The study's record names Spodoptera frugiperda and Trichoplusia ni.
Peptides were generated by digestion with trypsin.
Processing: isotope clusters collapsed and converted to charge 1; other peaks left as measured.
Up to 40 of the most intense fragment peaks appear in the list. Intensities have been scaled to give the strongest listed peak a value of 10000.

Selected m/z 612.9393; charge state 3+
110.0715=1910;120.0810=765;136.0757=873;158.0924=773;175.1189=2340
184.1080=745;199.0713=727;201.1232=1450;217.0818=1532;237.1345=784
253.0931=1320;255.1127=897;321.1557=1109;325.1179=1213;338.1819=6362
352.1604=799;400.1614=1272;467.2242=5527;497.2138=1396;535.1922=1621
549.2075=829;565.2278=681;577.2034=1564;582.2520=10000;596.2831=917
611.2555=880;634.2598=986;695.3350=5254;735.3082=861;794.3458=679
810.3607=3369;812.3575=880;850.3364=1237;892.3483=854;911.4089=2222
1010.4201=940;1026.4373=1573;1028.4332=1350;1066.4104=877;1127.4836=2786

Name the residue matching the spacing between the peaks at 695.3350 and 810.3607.
With a residue mass of 115.0269, aspartate (D) matches the gap of 115.0257.

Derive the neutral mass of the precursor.
Evaluating 3 × (m/z − 1.00728) gives 1835.796 Da.

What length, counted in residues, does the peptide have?
Its length is 15 residues.

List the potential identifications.
NPFDHVTDTDIDEYR
Reliability: 0.99

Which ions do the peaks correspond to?
582.25 = y4, 338.18 = y2, 467.22 = y3, 695.34 = y5, 810.36 = y6, 1127.48 = y9, 175.12 = y1, 911.41 = y7, 110.07 = imm H, 1026.44 = y8, 217.08 = TD internal, 201.12 = VT internal, 497.21 = PFDH internal, 253.09 = DH internal, 400.16 = FDH internal, 321.16 = y2-NH3, 1010.42 = b9-NH3, 596.28 = PFDHV internal, 611.26 = b5, 136.08 = imm Y, 352.16 = DHV internal, 237.13 = HV internal, 158.09 = y1-NH3, 120.08 = imm F, 184.11 = a2, 199.07 = TD-H2O internal, 565.23 = y4-NH3, 794.35 = b7-NH3

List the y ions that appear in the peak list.
y1, y2, y3, y4, y5, y6, y7, y8 and y9.

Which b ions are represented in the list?
b5.